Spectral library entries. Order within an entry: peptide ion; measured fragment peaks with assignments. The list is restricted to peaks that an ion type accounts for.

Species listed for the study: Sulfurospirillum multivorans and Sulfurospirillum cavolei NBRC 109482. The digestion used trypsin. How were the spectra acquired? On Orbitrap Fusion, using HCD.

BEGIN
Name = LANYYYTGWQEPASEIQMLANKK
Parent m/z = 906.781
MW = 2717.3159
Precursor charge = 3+
| m/z (Th) | rel. int. (%) | assignment |
| :-: | :-: | :-: |
| 129.102 | 12 | y1-H2O |
| 136.076 | 32 | immonium Y |
| 157.134 | 27 | a2 |
| 159.092 | 20 | immonium W |
| 185.129 | 37 | b2 |
| 186.087 | 12 | int(AN) |
| 244.108 | 11 | int(GW) |
| 250.119 | 37 | int(NY-CO) |
| 258.108 | 15 | int(QE) |
| 275.208 | 7 | y2 |
| 278.113 | 20 | int(NY) |
| 299.139 | 11 | int(YY-CO) |
| 299.171 | 64 | b3 |
| 315.145 | 9 | int(WQ) |
| 327.134 | 13 | int(YY) |
| 345.156 | 10 | int(TGW) |
| 349.151 | 18 | int(ANY) |
| 372.167 | 10 | int(GWQ) |
| 389.251 | 15 | y3 |
| 434.240 | 31 | a4 |
| 441.177 | 25 | int(NYY) |
| 460.288 | 26 | y4 |
| 462.235 | 20 | b4 |
| 473.215 | 10 | int(TGWQ) |
| 501.210 | 7 | int(GWQE) |
| 508.219 | 6 | int(YTGW) |
| 512.215 | 7 | int(ANYY) |
| 573.372 | 16 | y5 |
| 597.304 | 10 | a5 |
| 625.299 | 9 | b5 |
| 665.364 | 37 | y12 2+ |
| 704.413 | 19 | y6 |
| 720.880 | 10 | y13-H2O 2+ |
| 729.886 | 7 | y13 2+ |
| 784.909 | 7 | y14-H2O 2+ |
| 785.404 | 13 | y14-NH3 2+ |
| 793.915 | 10 | y14 2+ |
| 832.472 | 21 | y7 |
| 886.955 | 16 | y15 2+ |
| 915.465 | 32 | y16 2+ |
| 945.556 | 16 | y8 |
| 965.989 | 43 | y17 2+ |
| 1038.516 | 6 | y18-H2O 2+ |
| 1047.521 | 54 | y18 2+ |
| 1074.599 | 8 | y9 |
| 1120.544 | 7 | y19-NH3 2+ |
| 1129.052 | 36 | y19 2+ |
| 1161.631 | 15 | y10 |
| 1210.584 | 10 | y20 2+ |
| 1232.668 | 10 | y11 |
| 1267.607 | 8 | y21 2+ |
| 1329.721 | 100 | y12 |
| 1458.764 | 24 | y13 |
| 1586.822 | 9 | y14 |
END
Match confidence: 99%

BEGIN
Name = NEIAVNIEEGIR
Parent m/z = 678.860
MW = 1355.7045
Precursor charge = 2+
| m/z (Th) | rel. int. (%) | assignment |
| :-: | :-: | :-: |
| 175.119 | 11 | y1 |
| 185.129 | 5 | int(IA) |
| 215.139 | 3 | int(EI-CO) |
| 216.098 | 30 | a2 |
| 226.082 | 15 | b2-H2O |
| 243.134 | 2 | int(EI) |
| 244.093 | 77 | b2 |
| 285.156 | 3 | int(AVN) |
| 328.198 | 2 | y3-NH3 |
| 329.182 | 6 | a3 |
| 339.166 | 4 | b3-H2O |
| 340.150 | 6 | b3-NH3 |
| 345.224 | 10 | y3 |
| 357.177 | 43 | b3 |
| 411.188 | 5 | b4-NH3 |
| 428.214 | 16 | b4 |
| 457.241 | 4 | y4-NH3 |
| 474.267 | 14 | y4 |
| 527.283 | 3 | b5 |
| 603.311 | 17 | y5 |
| 716.395 | 14 | y6 |
| 813.411 | 5 | y7-NH3 |
| 830.438 | 58 | y7 |
| 929.506 | 50 | y8 |
| 983.517 | 2 | y9-NH3 |
| 1000.543 | 100 | y9 |
| 1113.627 | 38 | y10 |
END
Match confidence: 99%

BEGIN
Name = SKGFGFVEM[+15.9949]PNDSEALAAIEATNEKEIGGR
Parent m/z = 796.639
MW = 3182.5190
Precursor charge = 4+
| m/z (Th) | rel. int. (%) | assignment |
| :-: | :-: | :-: |
| 120.081 | 46 | immonium F |
| 175.119 | 35 | y1 |
| 256.166 | 27 | int(ALA) |
| 289.162 | 20 | y3 |
| 327.130 | 30 | int(PND) |
| 602.303 | 31 | y11 2+ |
| 624.315 | 27 | b6 |
| 658.845 | 43 | y12 2+ |
| 694.363 | 67 | y13 2+ |
| 723.387 | 24 | b7 |
| 729.031 | 28 | y21 3+ |
| 729.882 | 100 | y14 2+ |
| 786.424 | 46 | y15 2+ |
| 821.943 | 59 | y16 2+ |
| 852.428 | 31 | b8 |
| 886.466 | 26 | y17 2+ |
| 902.472 | 19 | y8 |
| 929.981 | 36 | y18 2+ |
| 987.495 | 27 | y19 2+ |
| 999.462 | 46 | b9 |
| 1003.518 | 28 | y9 |
| 1074.556 | 33 | y10 |
| 1093.043 | 50 | y21 2+ |
| 1203.599 | 43 | y11 |
END
Match confidence: 99%

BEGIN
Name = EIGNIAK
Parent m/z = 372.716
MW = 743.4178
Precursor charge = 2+
| m/z (Th) | rel. int. (%) | assignment |
| :-: | :-: | :-: |
| 129.102 | 10 | y1-H2O |
| 130.086 | 3 | y1-NH3 |
| 147.113 | 7 | y1 |
| 200.139 | 2 | y2-H2O |
| 201.123 | 19 | y2-NH3 |
| 215.139 | 33 | a2 |
| 218.150 | 4 | y2 |
| 225.124 | 16 | b2-H2O |
| 299.172 | 7 | int(NIA) |
| 331.234 | 2 | y3 |
| 445.277 | 2 | y4 |
| 485.270 | 2 | y5-NH3 |
| 502.299 | 100 | y5 |
| 615.383 | 7 | y6 |
END
Match confidence: 99%